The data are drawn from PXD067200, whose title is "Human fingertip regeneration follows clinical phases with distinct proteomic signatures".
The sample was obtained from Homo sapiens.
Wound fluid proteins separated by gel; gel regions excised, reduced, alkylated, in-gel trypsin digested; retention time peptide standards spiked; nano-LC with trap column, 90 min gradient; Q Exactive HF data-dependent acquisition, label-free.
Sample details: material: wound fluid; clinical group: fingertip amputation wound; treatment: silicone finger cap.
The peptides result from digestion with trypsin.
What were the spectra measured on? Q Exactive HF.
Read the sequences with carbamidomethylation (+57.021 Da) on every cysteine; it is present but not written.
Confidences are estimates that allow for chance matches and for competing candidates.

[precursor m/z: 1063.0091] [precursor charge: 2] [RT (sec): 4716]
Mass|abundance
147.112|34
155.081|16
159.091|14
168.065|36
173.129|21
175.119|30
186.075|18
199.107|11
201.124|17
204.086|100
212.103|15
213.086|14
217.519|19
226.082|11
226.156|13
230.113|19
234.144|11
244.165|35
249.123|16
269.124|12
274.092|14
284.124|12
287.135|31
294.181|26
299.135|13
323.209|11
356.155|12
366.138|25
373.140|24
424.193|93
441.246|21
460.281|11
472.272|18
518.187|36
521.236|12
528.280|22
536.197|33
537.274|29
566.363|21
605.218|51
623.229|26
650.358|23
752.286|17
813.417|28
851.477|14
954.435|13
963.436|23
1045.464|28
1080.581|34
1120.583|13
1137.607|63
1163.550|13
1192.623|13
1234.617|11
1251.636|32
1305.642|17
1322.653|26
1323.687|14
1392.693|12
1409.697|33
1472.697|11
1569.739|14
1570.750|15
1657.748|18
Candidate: SLGPNSCSANGPGLYLIHGPN - very high, 99%
Modifications: only the fixed ones
Monoisotopic mass: 2124.0058 Da
Error: -1.0 ppm
Share of listed intensity explained: 39%
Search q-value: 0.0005
Protein match: Hemopexin (HPX, P02790)
Residues: 412-432
Taxon: Homo sapiens
Stretches of unproven order: S1-L2, G3-S6, S8-A9, P12-L14, P20-N21
Peak identities: 424.193 y4 | 1137.607 y11 | 1080.581 y10 | 1409.697 y14 | 1251.636 y12 | 287.135 y3 | 537.274 y5 | 813.417 y7 | 650.358 y6 | 173.129 a2 | 230.113 y2 | 1305.642 y13-NH3 | 201.124 b2 | 1570.750 b16-H2O | 212.103 y2-H2O | 213.086 y2-NH3 | 1569.739 y15 | 954.435 y19-NH3++ | 299.135 int(PNS) | 1120.583 y11-NH3 | 356.155 int(GPNS) | 269.124 y3-H2O | 1392.693 y14-NH3 | 1234.617 y12-NH3